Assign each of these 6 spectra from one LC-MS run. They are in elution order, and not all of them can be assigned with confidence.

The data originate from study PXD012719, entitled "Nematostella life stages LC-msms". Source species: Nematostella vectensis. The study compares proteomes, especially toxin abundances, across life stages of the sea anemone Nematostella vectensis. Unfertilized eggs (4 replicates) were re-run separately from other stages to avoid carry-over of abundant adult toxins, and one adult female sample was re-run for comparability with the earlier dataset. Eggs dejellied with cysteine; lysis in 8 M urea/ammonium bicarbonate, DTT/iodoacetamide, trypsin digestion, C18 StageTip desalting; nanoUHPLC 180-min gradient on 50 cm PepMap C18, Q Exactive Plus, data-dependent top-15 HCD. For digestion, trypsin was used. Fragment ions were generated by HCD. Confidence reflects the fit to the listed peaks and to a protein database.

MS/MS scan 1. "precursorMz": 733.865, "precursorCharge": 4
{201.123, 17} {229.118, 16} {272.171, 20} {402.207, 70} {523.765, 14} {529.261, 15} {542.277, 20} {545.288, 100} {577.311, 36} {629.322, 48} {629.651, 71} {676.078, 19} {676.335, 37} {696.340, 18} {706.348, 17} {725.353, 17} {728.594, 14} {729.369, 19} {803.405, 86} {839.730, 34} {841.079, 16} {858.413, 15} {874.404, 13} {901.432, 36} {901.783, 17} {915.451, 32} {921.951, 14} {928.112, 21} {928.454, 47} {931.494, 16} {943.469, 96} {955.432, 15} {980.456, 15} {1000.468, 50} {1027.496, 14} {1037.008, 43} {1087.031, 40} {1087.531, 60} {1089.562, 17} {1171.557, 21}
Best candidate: VEGKDDITGEPLTQREDDKPETVMAR isolated at M+3, probability 0.90
Modified residues: none
Marked peaks:
| m/z | ion |
|---|---|
| 201.123 | a2 |
| 229.118 | b2 |
| 402.207 | y7(2+) |
| 523.765 | y9(2+) |
| 529.261 | b5 |
| 577.311 | y5 |
| 629.322 | y16(3+) |
| 629.651 | y16(3+)+i |
| 676.078 | y24(4+) |
| 676.335 | y24(4+)+i |
| 706.348 | y6 |
| 728.594 | precursor-H2O(4+) |
| 803.405 | y7 |
| 858.413 | b8 |
| 915.451 | b9 |
| 931.494 | y8 |
| 943.469 | y16(2+) |
| 1027.496 | y18-H2O(2+) |
| 1087.031 | y19(2+) |
| 1087.531 | y19(2+)+i |

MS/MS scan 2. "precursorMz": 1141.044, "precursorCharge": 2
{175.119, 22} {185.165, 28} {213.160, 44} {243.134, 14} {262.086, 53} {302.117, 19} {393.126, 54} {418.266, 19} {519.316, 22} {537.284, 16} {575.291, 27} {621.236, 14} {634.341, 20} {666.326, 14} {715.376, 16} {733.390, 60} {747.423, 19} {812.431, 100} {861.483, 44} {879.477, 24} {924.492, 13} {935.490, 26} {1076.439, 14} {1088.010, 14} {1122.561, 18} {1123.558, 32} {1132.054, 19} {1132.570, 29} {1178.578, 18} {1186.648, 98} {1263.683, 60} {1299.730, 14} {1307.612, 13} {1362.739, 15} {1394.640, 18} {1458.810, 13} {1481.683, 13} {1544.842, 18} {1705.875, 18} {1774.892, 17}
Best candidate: TC[Carbamidomethyl]MIDDSGTLPLDKPFNVEK isolated at M+1, probability 0.45
Marked peaks:
| m/z | ion |
|---|---|
| 262.086 | b2 |
| 393.126 | b3 |
| 621.236 | b5 |
| 715.376 | y6-H2O |
| 733.390 | y6 |
| 861.483 | y7 |
| 935.490 | y17-H2O(2+) |
| 1076.439 | b10-H2O |
| 1186.648 | y10 |
| 1299.730 | y11 |
| 1544.842 | y14 |
| 1774.892 | y16 |

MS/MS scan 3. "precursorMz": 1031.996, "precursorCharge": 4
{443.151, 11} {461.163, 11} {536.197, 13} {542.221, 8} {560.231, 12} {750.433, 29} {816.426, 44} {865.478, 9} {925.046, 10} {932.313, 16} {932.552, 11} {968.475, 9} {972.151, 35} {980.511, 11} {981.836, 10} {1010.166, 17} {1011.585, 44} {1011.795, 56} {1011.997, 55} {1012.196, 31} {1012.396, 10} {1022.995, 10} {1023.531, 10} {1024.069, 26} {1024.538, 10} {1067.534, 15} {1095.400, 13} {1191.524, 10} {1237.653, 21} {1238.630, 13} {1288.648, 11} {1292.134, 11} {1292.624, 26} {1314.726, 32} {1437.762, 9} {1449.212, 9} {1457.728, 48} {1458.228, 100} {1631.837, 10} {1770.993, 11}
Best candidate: SGNSDVYENEIPGGQYTNLHFQAYSLGLSDQFSDIKK isolated at M+3, probability 0.55
Marked peaks:
| m/z | ion |
|---|---|
| 443.151 | b5-H2O |
| 461.163 | b5 |
| 536.197 | internal YENE |
| 542.221 | b6-H2O |
| 560.231 | b6 |
| 865.478 | y7 |
| 972.151 | y26(3+) |
| 980.511 | y8 |
| 1067.534 | y9 |
| 1237.653 | y11 |
| 1437.762 | y13 |
| 1449.212 | y26-NH3(2+) |
| 1457.728 | y26(2+) |
| 1458.228 | y26(2+)+i |

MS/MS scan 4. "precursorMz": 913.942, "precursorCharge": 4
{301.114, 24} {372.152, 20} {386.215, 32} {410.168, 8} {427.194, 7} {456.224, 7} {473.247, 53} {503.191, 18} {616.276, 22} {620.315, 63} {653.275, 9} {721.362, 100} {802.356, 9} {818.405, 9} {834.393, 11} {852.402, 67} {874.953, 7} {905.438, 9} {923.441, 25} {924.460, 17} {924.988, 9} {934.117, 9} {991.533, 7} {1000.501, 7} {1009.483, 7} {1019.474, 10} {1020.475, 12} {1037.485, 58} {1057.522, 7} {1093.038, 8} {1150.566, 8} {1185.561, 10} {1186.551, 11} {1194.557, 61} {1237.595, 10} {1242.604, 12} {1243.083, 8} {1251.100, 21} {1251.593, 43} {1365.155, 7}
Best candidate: DGQAMLWDLNDGKHLYTLSGGDIINAMTFSPNR isolated at M+2, probability 0.90
Modified residues: none
Marked peaks:
| m/z | ion |
|---|---|
| 301.114 | b3 |
| 372.152 | b4 |
| 386.215 | y3 |
| 456.224 | y4-NH3 |
| 473.247 | y4 |
| 503.191 | b5 |
| 616.276 | b6 |
| 620.315 | y5 |
| 721.362 | y6 |
| 802.356 | b7 |
| 834.393 | b23(3+) |
| 852.402 | y7 |
| 905.438 | y8-H2O |
| 923.441 | y8 |
| 1019.474 | y9-H2O |
| 1020.475 | y9-H2O+i |
| 1037.485 | y9 |
| 1150.566 | y10 |
| 1194.557 | b22(2+) |
| 1251.100 | b23(2+) |
| 1251.593 | b23(2+)+i |

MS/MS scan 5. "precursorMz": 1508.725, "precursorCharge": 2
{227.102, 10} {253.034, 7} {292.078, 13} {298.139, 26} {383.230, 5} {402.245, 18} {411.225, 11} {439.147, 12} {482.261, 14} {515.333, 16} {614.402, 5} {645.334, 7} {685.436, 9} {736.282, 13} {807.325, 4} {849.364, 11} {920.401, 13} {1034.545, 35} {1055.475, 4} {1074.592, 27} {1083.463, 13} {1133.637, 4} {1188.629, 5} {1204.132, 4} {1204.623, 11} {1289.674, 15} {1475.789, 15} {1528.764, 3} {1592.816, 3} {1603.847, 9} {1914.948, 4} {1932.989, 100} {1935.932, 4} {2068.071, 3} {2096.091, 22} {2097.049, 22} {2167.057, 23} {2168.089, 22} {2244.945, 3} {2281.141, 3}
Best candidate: C[Carbamidomethyl]MFPEAIAYPTMQSVTNPYEAVIGGIR isolated at M+1, probability 0.99
Modified residues: carbamidomethylation on C1
Marked peaks:
| m/z | ion |
|---|---|
| 227.102 | internal PE |
| 292.078 | b2 |
| 298.139 | internal PEA |
| 402.245 | y4 |
| 411.225 | internal PEAI |
| 439.147 | b3 |
| 482.261 | internal PEAIA |
| 515.333 | y5 |
| 614.402 | y6 |
| 685.436 | y7 |
| 736.282 | b6 |
| 849.364 | b7 |
| 920.401 | b8 |
| 1055.475 | a9 |
| 1074.592 | y10 |
| 1083.463 | b9 |
| 1188.629 | y11 |
| 1289.674 | y12 |
| 1475.789 | y14 |
| 1603.847 | y15 |
| 1932.989 | y18 |

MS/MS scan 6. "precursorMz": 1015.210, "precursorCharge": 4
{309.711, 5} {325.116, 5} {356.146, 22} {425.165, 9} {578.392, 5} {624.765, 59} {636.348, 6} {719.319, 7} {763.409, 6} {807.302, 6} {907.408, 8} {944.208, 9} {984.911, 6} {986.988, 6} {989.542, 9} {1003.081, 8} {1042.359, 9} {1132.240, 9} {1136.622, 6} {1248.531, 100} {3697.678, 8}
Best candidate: FNPIYQLLYFDC[Carbamidomethyl]LEC[Carbamidomethyl]LPEESYIPEDQC[Carbamidomethyl]QATGSR isolated at M+2, probability 0.60
Marked peaks:
| m/z | ion |
|---|---|
| 356.146 | internal PEE |
| 624.765 | y11(2+) |
| 907.408 | y8 |
| 989.542 | b8 |
| 1248.531 | y11 |
| 3697.678 | y30 |